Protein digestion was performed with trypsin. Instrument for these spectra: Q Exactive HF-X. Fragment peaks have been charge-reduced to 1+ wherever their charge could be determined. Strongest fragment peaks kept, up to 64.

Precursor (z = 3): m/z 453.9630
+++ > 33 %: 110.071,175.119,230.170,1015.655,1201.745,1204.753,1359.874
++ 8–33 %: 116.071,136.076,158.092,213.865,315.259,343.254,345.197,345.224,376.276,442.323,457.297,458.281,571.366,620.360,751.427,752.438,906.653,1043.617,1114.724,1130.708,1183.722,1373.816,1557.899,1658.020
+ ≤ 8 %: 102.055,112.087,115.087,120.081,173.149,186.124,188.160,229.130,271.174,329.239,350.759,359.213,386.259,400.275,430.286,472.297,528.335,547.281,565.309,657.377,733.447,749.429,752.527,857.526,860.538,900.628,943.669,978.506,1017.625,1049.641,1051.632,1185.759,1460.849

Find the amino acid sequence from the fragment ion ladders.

Converting the precursor at m/z 453.9630 (3+) to neutral mass gives 1358.867 Da.

y ladder, starting at 19.018 for water plus a proton, read from the C-terminus:
y1 175.119: +156.101 = R
y3 345.224: +170.105 = a gap that may be A + V, or G + L/I (this step gives no order)
y5 547.281: +202.057 = a gap that may be D + S (this step gives no order)
y7 1017.625: +470.344 = a gap that may be K(+229.16) + L/I (this step gives no order)
Intact peptide (MH+) less the final y ion: 342.25 = L/I with the terminal +229.16

From the N-terminus, the b series, with one proton (1.007) as its origin:
b1 343.254: +342.247 = L/I with the terminal +229.16
b? 900.628: +557.374 = a gap (residues unknown)
b? 1015.655: +115.027 = D
b? 1114.724: +99.069 = V
b? 1185.759: +71.035 = A
The gap from the last b ion to the whole peptide (MH+, less water) is 156.10, which corresponds to R

b 900.628 plus y 547.281 differs from the neutral mass plus two protons by 87.03 = S

The steps fix [+229.1629]-L<470.344>SDVAR, where a mass stands for residues that they leave open. L stands for leucine or isoleucine, which have the same mass.

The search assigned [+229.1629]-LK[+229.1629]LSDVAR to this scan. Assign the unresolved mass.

470.344 Da is K[+229.1629]L, whose residues add up to 470.342.
Whole peptide: calculated 1358.865 Da, measured 1358.867.

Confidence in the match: 99%
Peak annotations: {"112.09": "imm(R-NH3)", "158.09": "y1-NH3", "175.12": "y1", "229.13": "y2-NH3", "230.17": "cleaved tag", "315.26": "a1", "343.25": "b1", "345.22": "y3", "350.76": "b2(2+)", "547.28": "y5", "900.63": "b4", "1015.66": "b5", "1017.63": "y7", "1114.72": "b6", "1185.76": "b7", "1359.87": "p"}